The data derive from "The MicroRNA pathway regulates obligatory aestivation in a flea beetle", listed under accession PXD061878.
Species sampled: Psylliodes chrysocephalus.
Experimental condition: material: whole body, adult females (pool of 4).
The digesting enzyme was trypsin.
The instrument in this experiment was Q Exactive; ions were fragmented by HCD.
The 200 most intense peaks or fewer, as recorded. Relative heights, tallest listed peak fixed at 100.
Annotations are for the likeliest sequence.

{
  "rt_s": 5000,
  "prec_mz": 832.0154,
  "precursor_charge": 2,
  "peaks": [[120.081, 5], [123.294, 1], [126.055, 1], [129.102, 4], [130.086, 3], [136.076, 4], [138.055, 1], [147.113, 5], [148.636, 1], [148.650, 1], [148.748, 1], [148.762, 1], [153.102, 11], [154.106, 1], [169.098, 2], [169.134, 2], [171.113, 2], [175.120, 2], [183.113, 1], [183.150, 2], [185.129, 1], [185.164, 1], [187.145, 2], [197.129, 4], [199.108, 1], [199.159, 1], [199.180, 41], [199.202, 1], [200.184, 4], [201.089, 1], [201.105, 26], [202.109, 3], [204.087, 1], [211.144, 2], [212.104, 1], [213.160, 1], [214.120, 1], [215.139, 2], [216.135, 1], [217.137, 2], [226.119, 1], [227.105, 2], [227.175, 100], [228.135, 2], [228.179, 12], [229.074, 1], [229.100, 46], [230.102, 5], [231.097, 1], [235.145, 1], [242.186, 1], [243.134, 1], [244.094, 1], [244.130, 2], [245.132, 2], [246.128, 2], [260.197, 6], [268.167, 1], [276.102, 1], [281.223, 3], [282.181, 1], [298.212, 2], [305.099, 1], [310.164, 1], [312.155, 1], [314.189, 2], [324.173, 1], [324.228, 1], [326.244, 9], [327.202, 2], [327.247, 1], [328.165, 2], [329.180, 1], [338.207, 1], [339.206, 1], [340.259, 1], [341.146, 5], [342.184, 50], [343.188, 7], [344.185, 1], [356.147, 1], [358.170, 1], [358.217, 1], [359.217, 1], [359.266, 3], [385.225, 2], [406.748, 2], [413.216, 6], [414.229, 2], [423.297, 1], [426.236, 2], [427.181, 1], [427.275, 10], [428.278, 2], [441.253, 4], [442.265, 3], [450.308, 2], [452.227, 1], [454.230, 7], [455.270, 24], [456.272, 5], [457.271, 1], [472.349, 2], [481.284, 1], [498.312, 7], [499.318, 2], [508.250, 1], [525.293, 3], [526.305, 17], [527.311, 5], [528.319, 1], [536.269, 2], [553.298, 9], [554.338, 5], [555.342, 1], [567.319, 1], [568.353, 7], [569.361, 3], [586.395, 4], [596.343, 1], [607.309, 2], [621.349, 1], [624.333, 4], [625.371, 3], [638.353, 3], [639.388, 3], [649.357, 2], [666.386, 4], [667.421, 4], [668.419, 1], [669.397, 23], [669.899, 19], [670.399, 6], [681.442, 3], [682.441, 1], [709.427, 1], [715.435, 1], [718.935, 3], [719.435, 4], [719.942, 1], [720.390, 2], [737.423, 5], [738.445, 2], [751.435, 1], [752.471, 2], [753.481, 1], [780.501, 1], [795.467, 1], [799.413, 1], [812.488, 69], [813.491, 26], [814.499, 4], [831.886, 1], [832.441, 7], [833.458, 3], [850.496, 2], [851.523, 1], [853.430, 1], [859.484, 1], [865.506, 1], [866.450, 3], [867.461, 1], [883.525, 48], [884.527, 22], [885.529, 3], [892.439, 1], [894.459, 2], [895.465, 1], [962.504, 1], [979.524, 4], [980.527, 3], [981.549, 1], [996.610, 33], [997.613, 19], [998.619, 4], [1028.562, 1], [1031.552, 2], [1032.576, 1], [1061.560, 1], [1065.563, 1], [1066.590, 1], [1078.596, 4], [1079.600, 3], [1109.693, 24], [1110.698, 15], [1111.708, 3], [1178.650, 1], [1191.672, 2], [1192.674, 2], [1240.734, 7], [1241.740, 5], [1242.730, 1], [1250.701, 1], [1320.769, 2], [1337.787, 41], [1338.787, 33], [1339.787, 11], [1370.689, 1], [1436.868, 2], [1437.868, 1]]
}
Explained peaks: 147.113 y_1 +K, 260.197 y_2 +L, 359.266 y_3 +V, 472.349 y_4 +L, 586.395 y_5 +N, 715.435 y_6 +E, 812.488 y_7 +P, 406.748 y_7++, 883.525 y_8 +A, 442.265 y_8++, 996.610 y_9 +L, 1109.693 y_10 +L, 1240.734 y_11 +M, 1337.787 y_12 +P, 669.397 y_12++, 1436.868 y_13 +V, 718.935 y_13++, 227.175 b_2 +IL, 326.244 b_3 +V, 423.297 b_4 +P, 554.338 b_5 +M, 667.421 b_6 +L, 780.501 b_7 +L, 1191.672 b_11, 129.102 y_1-H2O, 130.086 y_1-NH3, 242.186 y_2-H2O, 795.467 y_7-NH3, 1320.769 y_12-NH3, 199.180 a_2, 169.098 internal AP, 169.134 internal VP-CO, 185.129 internal LA, 185.164 internal LV-CO, 197.129 internal VP, 199.108 internal PE-CO, 201.105 internal PM-CO, 213.160 internal LV, 217.137 internal ML-CO, 227.105 internal PE, 228.135 internal NL, 229.100 internal PM, 244.094 internal EN, 245.132 internal ML, 282.181 internal LAP, 298.212 internal LLA, 327.202 internal NLV, 341.146 internal PEN, 342.184 internal PML, 358.217 internal MLL, 441.253 internal LVPM, 454.230 internal PENL, 455.270 internal PMLL, 526.305 internal PMLLA, 553.298 internal PENLV, 666.386 internal PENLVL, 200.184 a_2 M+1, 202.109 internal PM-CO M+1, 228.179 b_2 M+1, 230.102 internal PM M+1, 327.247 b_3 M+1, 343.188 internal PML M+1, 359.217 internal MLL M+1, 456.272 internal PMLL M+1, 527.311 internal PMLLA M+1, 528.319 internal PMLLA M+2, 555.342 b_5 M+1, 668.419 b_6 M+1, 669.899 y_12++ M+1, 670.399 y_12++ M+2, 719.435 y_13++ M+1, 719.942 y_13++ M+2, 813.491 y_7 M+1, 814.499 y_7 M+2, 884.527 y_8 M+1, 885.529 y_8 M+2, 997.613 y_9 M+1, 998.619 y_9 M+2, 1110.698 y_10 M+1, 1111.708 y_10 M+2, 1192.674 b_11 M+1, 1241.740 y_11 M+1, 1338.787 y_12 M+1, 1339.787 y_12 M+2, 1437.868 y_13 M+1
ID: ILVPMLLAPENLVLK 0.99
Mods: none
Mass error: +0.5 ppm
Explained intensity: 81%
Bonds covered: 13 of 14
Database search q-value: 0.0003
Taxon: Psylliodes chrysocephalus
Order not shown by the fragments: none